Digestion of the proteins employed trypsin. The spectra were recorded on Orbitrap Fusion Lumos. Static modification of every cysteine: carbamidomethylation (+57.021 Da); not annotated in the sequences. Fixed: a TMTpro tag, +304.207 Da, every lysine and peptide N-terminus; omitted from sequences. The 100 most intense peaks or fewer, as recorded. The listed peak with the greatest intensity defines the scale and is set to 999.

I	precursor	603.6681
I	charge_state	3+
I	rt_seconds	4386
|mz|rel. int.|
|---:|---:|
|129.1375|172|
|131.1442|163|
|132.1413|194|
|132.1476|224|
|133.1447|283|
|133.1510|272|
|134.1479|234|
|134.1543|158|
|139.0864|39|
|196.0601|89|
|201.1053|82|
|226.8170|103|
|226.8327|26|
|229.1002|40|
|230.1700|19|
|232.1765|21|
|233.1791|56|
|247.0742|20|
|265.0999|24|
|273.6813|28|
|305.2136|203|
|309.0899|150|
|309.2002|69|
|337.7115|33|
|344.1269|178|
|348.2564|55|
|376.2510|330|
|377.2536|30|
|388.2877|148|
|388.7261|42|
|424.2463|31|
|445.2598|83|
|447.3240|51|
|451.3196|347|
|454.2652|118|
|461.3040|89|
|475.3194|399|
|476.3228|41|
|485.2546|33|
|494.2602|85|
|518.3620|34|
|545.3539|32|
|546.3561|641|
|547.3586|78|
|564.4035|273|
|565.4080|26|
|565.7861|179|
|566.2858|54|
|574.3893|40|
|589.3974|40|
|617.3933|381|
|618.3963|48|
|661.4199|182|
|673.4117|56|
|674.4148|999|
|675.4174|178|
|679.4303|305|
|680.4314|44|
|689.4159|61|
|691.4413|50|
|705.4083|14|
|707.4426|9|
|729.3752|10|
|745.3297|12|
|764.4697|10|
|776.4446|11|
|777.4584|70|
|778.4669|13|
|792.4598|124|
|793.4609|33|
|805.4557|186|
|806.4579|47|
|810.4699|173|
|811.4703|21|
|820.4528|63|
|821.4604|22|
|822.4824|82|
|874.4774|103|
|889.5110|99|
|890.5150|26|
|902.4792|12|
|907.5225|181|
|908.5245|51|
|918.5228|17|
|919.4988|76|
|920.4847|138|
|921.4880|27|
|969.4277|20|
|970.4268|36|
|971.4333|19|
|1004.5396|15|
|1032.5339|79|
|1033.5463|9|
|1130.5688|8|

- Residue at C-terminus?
  Lysine, symbol K.

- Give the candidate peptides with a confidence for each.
  AVAAGMN[-17.0265]PMDLK (prob. 90%)

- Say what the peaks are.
  451.3196 is y1 | 564.4035 is y2 | 679.4303 is y3 | 810.4699 is y4 | 907.5225 is y5 | 454.2652 is y5++ | 1004.5396 is y6 | 376.2510 is b1 | 475.3194 is b2 | 546.3561 is b3 | 617.3933 is b4 | 674.4148 is b5 | 805.4557 is b6 | 902.4792 is b7 | 1130.5688 is b9 | 661.4199 is y3-H2O | 792.4598 is y4-H2O | 889.5110 is y5-H2O | 445.2598 is y5-H2O++ | 494.2602 is y6-NH3++ | 348.2564 is a1 | 447.3240 is a2 | 518.3620 is a3 | 589.3974 is a4 | 777.4584 is a6 | 874.4774 is a7 | 201.1053 is internal PM-CO | 229.1002 is internal PM | 247.0742 is internal MD | 344.1269 is internal PMD | 305.2136 is tag ion | 129.1375 is reporter | 131.1442 is reporter | 132.1413 is reporter | 132.1476 is reporter | 133.1447 is reporter | 133.1510 is reporter | 134.1479 is reporter | 134.1543 is reporter | 377.2536 is b1 M+1 | 476.3228 is b2 M+1 | 547.3586 is b3 M+1 | 565.4080 is y2 M+1 | 618.3963 is b4 M+1 | 675.4174 is b5 M+1 | 680.4314 is y3 M+1 | 778.4669 is a6 M+1 | 793.4609 is y4-H2O M+1 | 806.4579 is b6 M+1 | 811.4703 is y4 M+1 | 890.5150 is y5-H2O M+1 | 908.5245 is y5 M+1

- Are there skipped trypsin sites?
  None present.

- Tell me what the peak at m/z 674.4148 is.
  The signal at m/z 674.4148 corresponds to b5, namely the first 5 residues (AVAAG), charge 1+.